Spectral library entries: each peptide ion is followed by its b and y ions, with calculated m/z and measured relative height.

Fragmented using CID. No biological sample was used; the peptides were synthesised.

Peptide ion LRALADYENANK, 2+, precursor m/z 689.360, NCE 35
<pre>
• 261.16 <103> <y2>
• 270.19 <45> <b2>
• 320.69 <2> <b6(2+)>
• 332.19 <55> <y3>
• 341.23 <30> <b3>
• 402.22 <6> <b7(2+)>
• 427.19 <10> <y7(2+)>
• 446.24 <184> <y4>
• 454.31 <84> <b4>
• 466.75 <24> <b8(2+)>
• 519.25 <17> <y9(2+)>
• 523.77 <61> <b9(2+)>
• 525.35 <134> <b5>
• 559.29 <86> <b10(2+)>
• 575.28 <64> <y5>
• 616.31 <28> <b11(2+)>
• 632.82 <24> <y11(2+)>
• 640.38 <1000> <b6>
• 738.34 <620> <y6>
• 803.44 <200> <b7>
• 853.37 <73> <y7>
• 924.41 <74> <y8>
• 932.48 <499> <b8>
• 1037.49 <37> <y9>
• 1046.53 <247> <b9>
• 1108.53 <123> <y10>
• 1117.56 <409> <b10>
• 1231.61 <255> <b11>
• 1264.63 <1> <y11>
</pre>

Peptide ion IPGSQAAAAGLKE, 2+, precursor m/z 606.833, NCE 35
<pre>
• 211.14 <8> <b2>
• 268.17 <4> <b3>
• 276.16 <55> <y2>
• 330.19 <1> <y7(2+)>
• 355.20 <7> <b4>
• 389.24 <8> <y3>
• 429.74 <1> <y9(2+)>
• 446.26 <45> <y4>
• 473.25 <1> <y10(2+)>
• 483.26 <16> <b5>
• 501.76 <1> <y11(2+)>
• 517.30 <47> <y5>
• 533.31 <7> <b12(2+)>
• 550.29 <1000> <y12(2+)>
• 554.29 <11> <b6>
• 588.34 <48> <y6>
• 625.33 <13> <b7>
• 659.37 <48> <y7>
• 696.37 <26> <b8>
• 730.41 <63> <y8>
• 767.40 <31> <b9>
• 824.43 <98> <b10>
• 858.47 <26> <y9>
• 937.51 <175> <b11>
• 945.50 <17> <y10>
• 1002.52 <111> <y11>
• 1065.61 <8> <b12>
• 1099.57 <33> <y12>
</pre>

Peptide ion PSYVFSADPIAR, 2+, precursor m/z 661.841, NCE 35
<pre>
• 246.16 <10> <y2>
• 321.68 <1> <y6(2+)>
• 348.16 <199> <b3>
• 359.24 <3> <y3>
• 365.20 <9> <y7(2+)>
• 438.73 <13> <y8(2+)>
• 447.22 <272> <b4>
• 456.29 <592> <y4>
• 488.27 <13> <y9(2+)>
• 569.80 <20> <y10(2+)>
• 571.32 <223> <y5>
• 594.29 <220> <b5>
• 613.31 <4> <y11(2+)>
• 642.36 <255> <y6>
• 681.32 <71> <b6>
• 729.39 <546> <y7>
• 752.36 <69> <b7>
• 867.39 <336> <b8>
• 876.46 <1000> <y8>
• 964.44 <1> <b9>
• 975.53 <250> <y9>
• 1077.53 <11> <b10>
• 1138.59 <134> <y10>
• 1148.56 <37> <b11>
• 1225.62 <46> <y11>
</pre>

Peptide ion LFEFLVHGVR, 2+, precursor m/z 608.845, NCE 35
<pre>
• 175.12 <69> <y1>
• 261.16 <352> <b2>
• 274.19 <39> <y2>
• 284.17 <19> <y5(2+)>
• 331.21 <475> <y3>
• 340.71 <35> <y6(2+)>
• 390.20 <283> <b3>
• 414.25 <201> <y7(2+)>
• 443.74 <24> <b7(2+)>
• 468.27 <1000> <y4>
• 472.26 <37> <b8(2+)>
• 478.77 <616> <y8(2+)>
• 537.27 <216> <b4>
• 552.30 <734> <y9(2+)>
• 567.34 <806> <y5>
• 650.35 <169> <b5>
• 680.42 <553> <y6>
• 749.42 <235> <b6>
• 827.49 <760> <y7>
• 886.48 <379> <b7>
• 943.50 <96> <b8>
• 956.53 <711> <y8>
• 1042.57 <231> <b9>
• 1103.60 <23> <y9>
</pre>

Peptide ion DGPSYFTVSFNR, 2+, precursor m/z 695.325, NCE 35
<pre>
• 270.11 <9> <b3>
• 289.16 <36> <y2>
• 357.14 <54> <b4>
• 362.19 <1> <y6(2+)>
• 436.23 <195> <y3>
• 520.20 <251> <b5>
• 523.26 <842> <y4>
• 609.30 <552> <y10(2+)>
• 622.33 <326> <y5>
• 637.81 <93> <y11(2+)>
• 667.27 <269> <b6>
• 723.38 <450> <y6>
• 768.32 <123> <b7>
• 867.39 <293> <b8>
• 870.45 <1000> <y7>
• 954.42 <85> <b9>
• 1033.51 <219> <y8>
• 1101.49 <30> <b10>
• 1120.54 <18> <y9>
• 1215.53 <43> <b11>
• 1217.59 <5> <y10>
• 1274.62 <4> <y11>
</pre>

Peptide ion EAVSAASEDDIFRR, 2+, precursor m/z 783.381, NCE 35
<pre>
• 300.16 <27> <b3>
• 331.22 <11> <y2>
• 387.19 <30> <b4>
• 458.22 <42> <b5>
• 475.74 <22> <y7(2+)>
• 478.29 <32> <y3>
• 519.25 <56> <y8(2+)>
• 529.26 <96> <b6>
• 554.77 <92> <y9(2+)>
• 590.29 <173> <y10(2+)>
• 591.37 <1000> <y4>
• 616.29 <61> <b7>
• 633.81 <208> <y11(2+)>
• 683.34 <126> <y12(2+)>
• 696.33 <12> <b13(2+)>
• 706.40 <997> <y5>
• 718.86 <410> <y13(2+)>
• 745.34 <51> <b8>
• 821.43 <146> <y6>
• 860.36 <198> <b9>
• 950.47 <27> <y7>
• 975.39 <232> <b10>
• 1037.50 <61> <y8>
• 1088.47 <18> <b11>
• 1108.54 <32> <y9>
• 1179.58 <24> <y10>
• 1235.54 <6> <b12>
• 1266.61 <26> <y11>
• 1365.68 <2> <y12>
• 1391.64 <239> <b13>
• 1436.71 <4> <y13>
</pre>

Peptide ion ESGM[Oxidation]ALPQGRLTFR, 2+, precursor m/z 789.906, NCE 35
<pre>
• 274.10 <19> <b3>
• 322.19 <20> <y2>
• 421.14 <9> <b4>
• 423.24 <24> <y3>
• 439.25 <9> <y7(2+)>
• 487.78 <69> <y8(2+)>
• 492.18 <17> <b5>
• 522.25 <8> <b10(2+)>
• 536.32 <48> <y4>
• 544.32 <42> <y9(2+)>
• 579.84 <44> <y10(2+)>
• 605.26 <38> <b6>
• 629.32 <9> <b12(2+)>
• 653.36 <8> <y11(2+)>
• 681.87 <45> <y12(2+)>
• 692.42 <26> <y5>
• 702.31 <49> <b7>
• 725.39 <576> <y13(2+)>
• 749.44 <1000> <y6>
• 830.37 <6> <b8>
• 877.50 <8> <y7>
• 887.39 <20> <b9>
• 974.55 <51> <y8>
• 1043.49 <26> <b10>
• 1087.64 <5> <y9>
• 1156.58 <19> <b11>
• 1158.67 <5> <y10>
• 1257.63 <18> <b12>
• 1305.71 <5> <y11>
• 1362.73 <1> <y12>
• 1404.69 <73> <b13>
• 1449.76 <5> <y13>
</pre>

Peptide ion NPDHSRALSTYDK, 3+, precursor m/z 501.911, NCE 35
<pre>
• 147.11 <14> <y1>
• 212.10 <26> <b2>
• 213.11 <14> <y3(2+)>
• 232.60 <1> <b4(2+)>
• 262.14 <13> <y2>
• 276.11 <1> <b5(2+)>
• 307.15 <3> <y5(2+)>
• 327.13 <28> <b3>
• 354.16 <19> <b6(2+)>
• 363.69 <2> <y6(2+)>
• 389.68 <25> <b7(2+)>
• 399.21 <1> <y7(2+)>
• 425.20 <4> <y3>
• 446.23 <38> <b8(2+)>
• 464.19 <1000> <b4>
• 520.77 <142> <y9(2+)>
• 526.25 <12> <y4>
• 540.27 <12> <b10(2+)>
• 551.22 <7> <b5>
• 589.30 <635> <y10(2+)>
• 613.28 <108> <y5>
• 621.80 <8> <b11(2+)>
• 646.82 <137> <y11(2+)>
• 679.31 <265> <b12(2+)>
• 695.34 <153> <y12(2+)>
• 707.32 <3> <b6>
• 726.37 <18> <y6>
• 778.36 <3> <b7>
• 797.40 <24> <y7>
• 891.44 <5> <b8>
• 953.51 <1> <y8>
• 978.48 <1> <b9>
• 1040.54 <1> <y9>
• 1079.52 <1> <b10>
</pre>

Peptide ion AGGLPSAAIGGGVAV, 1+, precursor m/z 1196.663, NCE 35
<pre>
• 396.22 <12> <b5>
• 402.23 <1> <y5>
• 459.26 <5> <y6>
• 483.26 <20> <b6>
• 554.29 <49> <b7>
• 572.34 <51> <y7>
• 625.33 <99> <b8>
• 643.38 <62> <y8>
• 714.41 <22> <y9>
• 738.41 <256> <b9>
• 795.44 <71> <b10>
• 801.45 <4> <y10>
• 852.46 <103> <b11>
• 898.50 <568> <y11>
• 909.48 <112> <b12>
• 1008.55 <1000> <b13>
• 1011.58 <29> <y12>
• 1068.60 <55> <y13>
• 1079.58 <645> <b14>
• 1125.63 <8> <y14>
</pre>

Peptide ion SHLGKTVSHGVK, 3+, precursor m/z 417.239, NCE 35
<pre>
• 147.11 <41> <y1>
• 152.10 <12> <y3(2+)>
• 169.59 <2> <b3(2+)>
• 198.11 <2> <b4(2+)>
• 220.63 <11> <y4(2+)>
• 225.10 <312> <b2>
• 246.18 <8> <y2>
• 262.15 <27> <b5(2+)>
• 264.15 <26> <y5(2+)>
• 303.20 <68> <y3>
• 312.68 <59> <b6(2+)>
• 313.68 <30> <y6(2+)>
• 338.18 <150> <b3>
• 362.21 <83> <b7(2+)>
• 364.21 <181> <y7(2+)>
• 395.20 <56> <b4>
• 405.73 <432> <b8(2+)>
• 428.26 <23> <y8(2+)>
• 440.26 <43> <y4>
• 456.77 <288> <y9(2+)>
• 474.26 <46> <b9(2+)>
• 502.77 <62> <b10(2+)>
• 513.31 <1000> <y10(2+)>
• 523.30 <180> <b5>
• 527.29 <172> <y5>
• 552.30 <333> <b11(2+)>
• 581.84 <15> <y11(2+)>
• 624.35 <11> <b6>
• 626.36 <85> <y6>
• 723.41 <17> <b7>
• 727.41 <44> <y7>
• 810.45 <3> <b8>
• 855.50 <2> <y8>
• 912.53 <2> <y9>
</pre>

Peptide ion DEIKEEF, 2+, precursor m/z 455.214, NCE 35
<pre>
• 166.09 <177> <y1>
• 245.08 <543> <b2>
• 295.13 <9> <y2>
• 308.15 <1> <b5(2+)>
• 333.18 <5> <y5(2+)>
• 358.16 <131> <b3>
• 372.67 <28> <b6(2+)>
• 397.70 <7> <y6(2+)>
• 424.17 <23> <y3>
• 486.26 <10> <b4>
• 552.27 <423> <y4>
• 615.30 <28> <b5>
• 665.35 <1000> <y5>
• 744.34 <399> <b6>
• 794.39 <1> <y6>
</pre>